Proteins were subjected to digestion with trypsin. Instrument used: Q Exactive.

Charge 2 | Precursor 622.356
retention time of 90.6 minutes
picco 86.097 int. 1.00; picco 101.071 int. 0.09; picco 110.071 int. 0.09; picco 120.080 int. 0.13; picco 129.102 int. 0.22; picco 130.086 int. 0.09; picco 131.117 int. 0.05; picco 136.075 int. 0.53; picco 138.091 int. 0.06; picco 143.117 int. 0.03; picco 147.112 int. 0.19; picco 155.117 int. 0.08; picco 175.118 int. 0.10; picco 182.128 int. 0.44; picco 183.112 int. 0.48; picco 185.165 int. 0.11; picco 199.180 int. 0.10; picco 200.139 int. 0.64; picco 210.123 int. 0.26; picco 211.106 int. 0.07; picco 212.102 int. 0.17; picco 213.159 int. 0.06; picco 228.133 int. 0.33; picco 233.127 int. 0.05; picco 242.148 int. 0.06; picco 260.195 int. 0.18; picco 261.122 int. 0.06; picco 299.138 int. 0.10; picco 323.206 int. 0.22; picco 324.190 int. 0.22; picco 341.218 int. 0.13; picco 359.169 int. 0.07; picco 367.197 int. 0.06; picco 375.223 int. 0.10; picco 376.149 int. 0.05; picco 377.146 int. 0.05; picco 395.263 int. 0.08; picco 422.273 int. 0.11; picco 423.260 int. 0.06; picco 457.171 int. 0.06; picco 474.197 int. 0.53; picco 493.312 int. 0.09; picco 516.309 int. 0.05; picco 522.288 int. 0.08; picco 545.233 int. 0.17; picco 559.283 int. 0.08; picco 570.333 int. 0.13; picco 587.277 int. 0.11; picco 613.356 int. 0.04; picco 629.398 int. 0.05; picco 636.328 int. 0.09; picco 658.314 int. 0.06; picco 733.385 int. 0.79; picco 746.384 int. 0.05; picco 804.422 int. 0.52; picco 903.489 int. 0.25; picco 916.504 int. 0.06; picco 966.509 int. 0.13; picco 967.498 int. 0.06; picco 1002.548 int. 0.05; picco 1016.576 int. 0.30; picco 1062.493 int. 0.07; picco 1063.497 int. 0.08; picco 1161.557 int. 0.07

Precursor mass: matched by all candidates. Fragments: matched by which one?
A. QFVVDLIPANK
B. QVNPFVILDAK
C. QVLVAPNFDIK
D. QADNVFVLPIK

Option C. The b and y ion matches total 1 for A, 3 for B, 12 for C and 2 for D.

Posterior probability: 0.99
Annotated peaks:
- 86.097: immonium L/I
- 101.071: a1
- 120.080: immonium F
- 129.102: y1-H2O
- 130.086: y1-NH3
- 147.112: y1
- 185.165: internal VL-CO
- 200.139: a2
- 210.123: b2-H2O
- 211.106: b2-NH3
- 212.102: internal PN
- 213.159: internal VL
- 228.133: b2
- 260.195: y2
- 323.206: b3-H2O
- 324.190: b3-NH3
- 341.218: b3
- 359.169: internal PNF
- 367.197: y6^2+
- 375.223: y3
- 377.146: internal NFD
- 422.273: b4-H2O
- 423.260: b4-NH3
- 474.197: internal PNFD
- 493.312: b5-H2O
- 522.288: y4
- 587.277: internal PNFDI
- 636.328: y5
- 733.385: y6
- 804.422: y7
- 903.489: y8
- 966.509: b9-H2O
- 1016.576: y9